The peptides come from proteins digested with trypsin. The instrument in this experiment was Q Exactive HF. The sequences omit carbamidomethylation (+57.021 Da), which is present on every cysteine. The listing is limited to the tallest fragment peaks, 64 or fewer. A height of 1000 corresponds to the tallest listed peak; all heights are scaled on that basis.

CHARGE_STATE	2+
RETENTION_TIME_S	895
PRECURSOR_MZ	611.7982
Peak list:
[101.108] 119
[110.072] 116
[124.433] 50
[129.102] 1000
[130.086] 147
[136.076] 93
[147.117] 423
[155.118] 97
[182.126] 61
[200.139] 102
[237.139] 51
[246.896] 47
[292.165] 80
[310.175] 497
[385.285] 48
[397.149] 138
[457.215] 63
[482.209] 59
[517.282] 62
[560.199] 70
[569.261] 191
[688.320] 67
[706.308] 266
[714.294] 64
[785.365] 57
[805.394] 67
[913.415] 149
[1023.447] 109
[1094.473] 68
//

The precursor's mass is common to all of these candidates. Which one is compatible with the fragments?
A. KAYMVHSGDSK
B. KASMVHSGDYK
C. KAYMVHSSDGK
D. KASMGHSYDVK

B, namely KASMVHSGDYK. b and y ions matched in the spectrum: 3 for A, 10 for B, 3 for C and 4 for D.

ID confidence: 0.99
Peak annotations:
101.108 → a1
110.072 → immonium H
129.102 → y1-18
130.086 → y1-17
136.076 → immonium Y
182.126 → b2-18
200.139 → b2
292.165 → y2-18
310.175 → y2
397.149 → internal HSGD
457.215 → b9^2
517.282 → b5
569.261 → y5
706.308 → y6
805.394 → y7
913.415 → b9
1023.447 → y9
1094.473 → y10